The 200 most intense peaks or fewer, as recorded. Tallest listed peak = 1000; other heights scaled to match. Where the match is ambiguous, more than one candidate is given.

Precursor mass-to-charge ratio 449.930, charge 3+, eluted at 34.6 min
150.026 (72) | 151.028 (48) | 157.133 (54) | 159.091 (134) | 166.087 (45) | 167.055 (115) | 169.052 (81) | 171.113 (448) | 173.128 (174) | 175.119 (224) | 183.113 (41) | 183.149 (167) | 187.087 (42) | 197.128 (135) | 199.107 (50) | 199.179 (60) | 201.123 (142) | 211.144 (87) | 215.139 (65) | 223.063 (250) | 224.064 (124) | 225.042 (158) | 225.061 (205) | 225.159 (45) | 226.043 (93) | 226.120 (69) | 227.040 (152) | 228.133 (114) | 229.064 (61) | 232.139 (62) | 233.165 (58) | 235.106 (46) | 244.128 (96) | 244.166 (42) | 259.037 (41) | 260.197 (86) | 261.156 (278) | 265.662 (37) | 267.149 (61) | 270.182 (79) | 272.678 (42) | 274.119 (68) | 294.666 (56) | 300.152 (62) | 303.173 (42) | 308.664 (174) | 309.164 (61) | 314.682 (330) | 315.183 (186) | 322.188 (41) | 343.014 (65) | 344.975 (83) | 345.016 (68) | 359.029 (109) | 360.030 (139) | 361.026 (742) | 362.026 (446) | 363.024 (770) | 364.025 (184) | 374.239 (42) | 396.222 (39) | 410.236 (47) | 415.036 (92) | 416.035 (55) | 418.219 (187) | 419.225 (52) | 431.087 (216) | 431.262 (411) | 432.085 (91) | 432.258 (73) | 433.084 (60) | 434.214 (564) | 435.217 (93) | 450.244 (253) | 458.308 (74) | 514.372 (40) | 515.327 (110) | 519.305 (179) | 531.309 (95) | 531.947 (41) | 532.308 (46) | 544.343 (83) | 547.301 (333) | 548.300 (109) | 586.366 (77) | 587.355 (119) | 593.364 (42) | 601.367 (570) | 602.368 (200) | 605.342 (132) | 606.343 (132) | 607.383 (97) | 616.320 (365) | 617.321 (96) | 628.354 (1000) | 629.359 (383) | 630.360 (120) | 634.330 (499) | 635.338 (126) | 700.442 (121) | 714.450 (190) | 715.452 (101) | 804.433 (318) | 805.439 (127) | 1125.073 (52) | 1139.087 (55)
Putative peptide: RYNLSLGLGLNK (confident)
Modifications: none
Elemental formula: C60H102N18O17
Calculated monoisotopic mass: 1346.7670 Da
Share of listed intensity explained: 32%
Bonds covered: 8 of 11
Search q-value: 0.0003
Ions assigned: 228.133 int(GLG), 244.128 y2-NH3+, 261.156 y2+, 272.678 y5++, 308.664 b5-H2O++, 309.164 b5-H2O++ 13C, 374.239 y3+, 431.262 y4+, 434.214 b3+, 435.217 b3+ 13C, 519.305 a4+, 544.343 y5+, 547.301 b4+, 548.300 b4+ 13C, 601.367 y6+, 602.368 y6+ 13C, 616.320 b5-H2O+, 617.321 b5-H2O+ 13C, 634.330 b5+, 635.338 b5+ 13C, 714.450 y7+, 715.452 y7+ 13C, 804.433 b7+, 805.439 b7+ 13C

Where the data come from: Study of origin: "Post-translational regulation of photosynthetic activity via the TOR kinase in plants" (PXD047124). The biological source of the sample is Nicotiana benthamiana. Sample conditions: material: leaf; treatment: biotin labelling; time: 2 h; extract: streptavidin enrichment of biotinylated proteins. Peptides were produced with trypsin as the protease. The peptide ions were fragmented by HCD; the mass spectrometer was Q Exactive.